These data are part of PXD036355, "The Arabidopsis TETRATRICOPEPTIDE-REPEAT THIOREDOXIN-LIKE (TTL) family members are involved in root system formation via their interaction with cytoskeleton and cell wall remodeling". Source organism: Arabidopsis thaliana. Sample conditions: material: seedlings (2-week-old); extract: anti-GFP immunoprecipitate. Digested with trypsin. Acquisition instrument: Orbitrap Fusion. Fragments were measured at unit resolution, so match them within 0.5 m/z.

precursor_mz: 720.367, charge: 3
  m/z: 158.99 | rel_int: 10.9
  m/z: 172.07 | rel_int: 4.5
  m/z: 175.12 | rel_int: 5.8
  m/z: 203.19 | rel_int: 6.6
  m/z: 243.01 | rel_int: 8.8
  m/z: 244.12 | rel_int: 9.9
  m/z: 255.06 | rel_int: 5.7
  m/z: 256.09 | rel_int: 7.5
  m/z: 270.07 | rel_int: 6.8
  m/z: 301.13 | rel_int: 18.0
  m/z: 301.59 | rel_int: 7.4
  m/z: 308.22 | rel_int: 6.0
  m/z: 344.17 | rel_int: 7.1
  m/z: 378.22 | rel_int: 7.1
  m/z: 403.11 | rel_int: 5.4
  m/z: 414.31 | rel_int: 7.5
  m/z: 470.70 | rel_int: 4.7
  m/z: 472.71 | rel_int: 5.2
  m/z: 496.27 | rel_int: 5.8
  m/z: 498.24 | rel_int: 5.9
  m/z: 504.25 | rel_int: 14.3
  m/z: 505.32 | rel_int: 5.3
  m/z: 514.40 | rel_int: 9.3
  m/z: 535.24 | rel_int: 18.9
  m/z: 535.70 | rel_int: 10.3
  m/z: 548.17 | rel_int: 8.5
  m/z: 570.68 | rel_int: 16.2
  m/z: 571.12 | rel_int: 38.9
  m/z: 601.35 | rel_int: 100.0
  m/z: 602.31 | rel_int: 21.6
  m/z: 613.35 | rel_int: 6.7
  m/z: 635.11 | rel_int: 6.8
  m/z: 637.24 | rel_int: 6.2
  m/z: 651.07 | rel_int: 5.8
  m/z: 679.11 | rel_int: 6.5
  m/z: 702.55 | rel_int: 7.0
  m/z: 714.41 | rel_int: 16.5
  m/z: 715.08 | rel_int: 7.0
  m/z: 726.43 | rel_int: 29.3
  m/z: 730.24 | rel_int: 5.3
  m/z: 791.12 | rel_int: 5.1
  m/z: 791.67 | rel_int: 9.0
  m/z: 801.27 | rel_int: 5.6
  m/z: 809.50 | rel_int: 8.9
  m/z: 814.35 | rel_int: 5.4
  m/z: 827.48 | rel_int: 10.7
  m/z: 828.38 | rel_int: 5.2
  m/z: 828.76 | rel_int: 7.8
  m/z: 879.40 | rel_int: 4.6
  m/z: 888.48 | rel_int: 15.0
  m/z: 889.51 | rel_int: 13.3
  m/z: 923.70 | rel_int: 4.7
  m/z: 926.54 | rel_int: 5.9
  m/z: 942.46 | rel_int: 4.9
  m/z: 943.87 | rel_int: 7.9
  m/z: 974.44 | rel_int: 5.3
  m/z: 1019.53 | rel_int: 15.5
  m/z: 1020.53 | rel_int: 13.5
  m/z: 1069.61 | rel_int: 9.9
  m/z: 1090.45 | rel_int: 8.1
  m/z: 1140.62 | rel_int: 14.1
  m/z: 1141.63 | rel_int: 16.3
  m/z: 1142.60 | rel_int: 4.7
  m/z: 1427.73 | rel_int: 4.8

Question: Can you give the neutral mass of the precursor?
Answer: A neutral mass of 2158.079 Da follows from (m/z − 1.00728) × 3.

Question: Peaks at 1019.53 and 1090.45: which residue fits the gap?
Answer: gap=70.92; residue=alanine (A); residue mass=71.04

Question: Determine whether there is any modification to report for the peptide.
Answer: No modifications to list.

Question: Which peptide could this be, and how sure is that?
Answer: RVLEDITNQAMSSLPGGASGR
Conf.: near certain, 99%

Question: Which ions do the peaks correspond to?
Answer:
ion	m/z
y7	601.35
b10++	571.12
b6	726.43
y7 13C	602.31
b9++	535.24
y3-H2O or y7++	301.13
y8	714.41
y11	1019.53
y10	888.48
y6	504.25
b10	1140.62
b7	827.48
b9	1069.61
b7-H2O	809.50
y12	1090.45
b2	256.09
b7++	414.31
b5	613.35
b4	498.24
y1	175.12
y6 13C	505.32
b13-H2O	1427.73